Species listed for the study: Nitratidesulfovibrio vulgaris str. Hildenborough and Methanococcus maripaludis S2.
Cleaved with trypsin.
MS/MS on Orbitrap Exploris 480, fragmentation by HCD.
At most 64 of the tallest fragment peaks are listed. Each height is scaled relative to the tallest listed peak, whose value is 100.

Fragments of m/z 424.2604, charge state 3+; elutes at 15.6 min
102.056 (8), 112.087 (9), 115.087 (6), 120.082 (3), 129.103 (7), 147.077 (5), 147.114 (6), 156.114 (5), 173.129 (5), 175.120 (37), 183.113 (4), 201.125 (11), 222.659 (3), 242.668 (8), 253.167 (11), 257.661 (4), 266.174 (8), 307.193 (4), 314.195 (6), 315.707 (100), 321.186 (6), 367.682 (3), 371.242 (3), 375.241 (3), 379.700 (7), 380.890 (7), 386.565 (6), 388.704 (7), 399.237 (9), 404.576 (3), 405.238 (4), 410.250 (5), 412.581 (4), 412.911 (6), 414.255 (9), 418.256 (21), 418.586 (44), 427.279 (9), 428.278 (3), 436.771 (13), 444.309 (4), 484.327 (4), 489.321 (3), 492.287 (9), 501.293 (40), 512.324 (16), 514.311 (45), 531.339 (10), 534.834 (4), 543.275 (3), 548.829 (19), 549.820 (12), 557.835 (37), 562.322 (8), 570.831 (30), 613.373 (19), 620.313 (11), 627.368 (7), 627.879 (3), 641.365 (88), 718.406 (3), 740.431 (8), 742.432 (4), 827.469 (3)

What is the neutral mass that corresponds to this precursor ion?
1269.759 Da, from (m/z − 1.00728) × 3.

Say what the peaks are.
imm. E 102.056, imm. R-17 112.087, internal-SI-28 173.129, y1 175.120, internal-SI-18 183.113, internal-SI 201.125, y3(2+) 222.659, b2-17 253.167, y4-17(2+) 257.661, y4(2+) 266.174, y5-17(2+) 307.193, y2-17 314.195, y5(2+) 315.707, b5(2+) 321.186, a3 371.242, y9(3+) 386.565, b3 399.237, b7-18(2+) 405.238, parent-18(3+) 418.256, parent-17(3+) 418.586, y3-17 427.279, y7(2+) 436.771, y3 444.309, a4 484.327, y8-18(2+) 492.287, y8(2+) 501.293, b4 512.324, y4-17 514.311, y4 531.339, b9(2+) 548.829, y9-17(2+) 570.831, y5-17 613.373, b5 641.365, b6 740.431, y6-17 742.432, b7 827.469

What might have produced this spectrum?
IRELEVSIRR (prob. 0.99)